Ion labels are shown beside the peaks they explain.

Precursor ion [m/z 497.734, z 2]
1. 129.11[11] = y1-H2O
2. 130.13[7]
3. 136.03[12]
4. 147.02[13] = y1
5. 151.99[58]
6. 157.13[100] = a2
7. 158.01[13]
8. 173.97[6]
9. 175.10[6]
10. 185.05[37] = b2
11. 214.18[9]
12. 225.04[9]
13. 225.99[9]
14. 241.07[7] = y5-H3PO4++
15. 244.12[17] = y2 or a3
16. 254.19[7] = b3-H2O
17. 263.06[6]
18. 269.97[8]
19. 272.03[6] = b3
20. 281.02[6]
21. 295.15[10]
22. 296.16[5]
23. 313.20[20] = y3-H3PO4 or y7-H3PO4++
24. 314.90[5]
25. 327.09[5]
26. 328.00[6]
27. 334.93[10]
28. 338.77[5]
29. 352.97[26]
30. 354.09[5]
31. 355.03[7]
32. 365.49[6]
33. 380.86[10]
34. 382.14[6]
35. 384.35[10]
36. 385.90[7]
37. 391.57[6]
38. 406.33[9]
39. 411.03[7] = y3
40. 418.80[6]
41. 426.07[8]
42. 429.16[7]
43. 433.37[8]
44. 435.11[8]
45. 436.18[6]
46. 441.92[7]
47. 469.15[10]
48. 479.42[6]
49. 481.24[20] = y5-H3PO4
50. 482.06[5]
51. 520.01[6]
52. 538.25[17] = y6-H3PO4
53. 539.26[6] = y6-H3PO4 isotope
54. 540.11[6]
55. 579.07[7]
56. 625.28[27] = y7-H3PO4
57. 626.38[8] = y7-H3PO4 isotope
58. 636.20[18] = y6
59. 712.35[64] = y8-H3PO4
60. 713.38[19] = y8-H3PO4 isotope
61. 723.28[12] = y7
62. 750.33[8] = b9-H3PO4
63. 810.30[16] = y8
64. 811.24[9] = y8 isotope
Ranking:
- ALSSGPAS[Phospho]PK	almost certain
Modifications: phosphorylation on S8
Calculated mass: 993.4532 Da
Backbone bonds with an ion: 5 of 9
Protein: Cryptochrome-2 (Cry2, Q9R194)
Species: Mus musculus
Observed mass: 993.453 Da
Residues whose order the peaks leave open: A1-L2, G5-A7, S8-P9

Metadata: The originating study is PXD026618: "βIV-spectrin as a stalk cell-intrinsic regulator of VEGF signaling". The biological source of the sample is Mus musculus. Recorded for this sample: material: endothelial cells; extract: phosphopeptide enrichment, TiO2. The measurements were made on Orbitrap Fusion Lumos. Expect fragment mass errors of up to 0.5 m/z.